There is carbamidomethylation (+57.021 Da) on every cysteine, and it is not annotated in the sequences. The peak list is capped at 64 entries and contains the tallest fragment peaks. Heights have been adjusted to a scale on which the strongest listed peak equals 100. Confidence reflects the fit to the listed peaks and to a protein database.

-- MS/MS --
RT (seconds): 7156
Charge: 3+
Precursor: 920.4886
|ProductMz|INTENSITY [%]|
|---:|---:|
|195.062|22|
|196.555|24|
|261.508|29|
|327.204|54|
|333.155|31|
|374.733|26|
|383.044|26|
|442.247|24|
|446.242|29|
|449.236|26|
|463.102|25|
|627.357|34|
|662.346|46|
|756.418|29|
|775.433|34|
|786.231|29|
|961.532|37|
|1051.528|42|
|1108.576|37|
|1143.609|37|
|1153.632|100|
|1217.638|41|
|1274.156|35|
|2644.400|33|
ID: VLNFALSEEVRPQDTVSVIGGVAGSSK
Match confidence: very likely, 90%
Elemental formula: C120H199N33O41 | Precursor error: -2.2 ppm | Intensity explained: 44% | Cleavages seen: 8 of 26
Peaks accounted for: 327.204 -> b3; 662.346 -> y8; 1051.528 -> y21++; 961.532 -> y11; 1143.609 -> y23++; 1274.156 -> y25++; 775.433 -> y9; 333.155 -> internal NFA; 446.242 -> internal LNFA; 449.236 -> y5

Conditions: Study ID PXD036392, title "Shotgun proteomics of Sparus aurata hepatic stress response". Taxonomy: Sparus aurata. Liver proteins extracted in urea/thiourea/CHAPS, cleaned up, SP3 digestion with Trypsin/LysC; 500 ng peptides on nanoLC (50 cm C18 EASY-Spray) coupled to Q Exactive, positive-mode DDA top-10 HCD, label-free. Sample conditions: material: liver; trial: overcrowding; time: 54 days. Cleaved with trypsin. Note that the instrument was Q Exactive.